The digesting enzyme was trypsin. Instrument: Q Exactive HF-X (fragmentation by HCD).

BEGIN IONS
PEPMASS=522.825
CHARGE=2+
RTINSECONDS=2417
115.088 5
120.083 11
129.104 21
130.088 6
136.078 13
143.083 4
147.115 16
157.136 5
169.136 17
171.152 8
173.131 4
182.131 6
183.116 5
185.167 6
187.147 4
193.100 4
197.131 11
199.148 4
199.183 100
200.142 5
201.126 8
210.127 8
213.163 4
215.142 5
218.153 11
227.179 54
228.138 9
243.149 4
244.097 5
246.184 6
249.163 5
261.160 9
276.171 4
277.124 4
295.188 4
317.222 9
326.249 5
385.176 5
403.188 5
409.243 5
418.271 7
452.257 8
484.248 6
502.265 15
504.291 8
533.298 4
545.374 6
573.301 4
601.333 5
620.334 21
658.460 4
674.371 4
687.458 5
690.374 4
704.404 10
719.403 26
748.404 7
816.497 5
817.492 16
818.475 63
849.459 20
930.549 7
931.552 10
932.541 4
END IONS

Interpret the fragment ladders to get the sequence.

Converting the precursor at m/z 522.825 (2+) to neutral mass gives 1043.635 Da.

Here is the y series, read from the C-terminus and starting from water plus a proton (19.018):
y1 147.115: +128.097 = K
y2 218.153: +71.038 = A
y3 317.222: +99.069 = V
y4 418.271: +101.049 = T
y5 533.298: +115.027 = D
y6 620.334: +87.036 = S
y7 719.403: +99.069 = V
y8 818.475: +99.072 = V
y9 931.552: +113.077 = L/I
Subtracting the last y ion from MH+: 113.09 = L/I

Start at 1.007 (a proton) and follow the b series from the N-terminus:
b2 227.179: +226.172 = tentatively L/I + L/I
b3 326.249: +99.070 = V

The matching sequence is IIVVSDTVAK, which has a calculated mass of 1043.623 Da. The steps do not tell L from I, so the letters chosen there are not shown by the ladders.

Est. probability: 99%
Peak identities: 129.104 is y1-18, 130.088 is y1-17, 147.115 is y1, 171.152 is VV-28 internal, 185.167 is IV-28 internal, 199.148 is VV internal, 199.183 is a2, 200.142 is y2-18, 201.126 is y2-17, 213.163 is IV internal, 218.153 is y2, 227.179 is b2, 317.222 is y3, 326.249 is b3, 403.188 is VSDT internal, 418.271 is y4, 533.298 is y5, 620.334 is y6, 719.403 is y7, 818.475 is y8, 931.552 is y9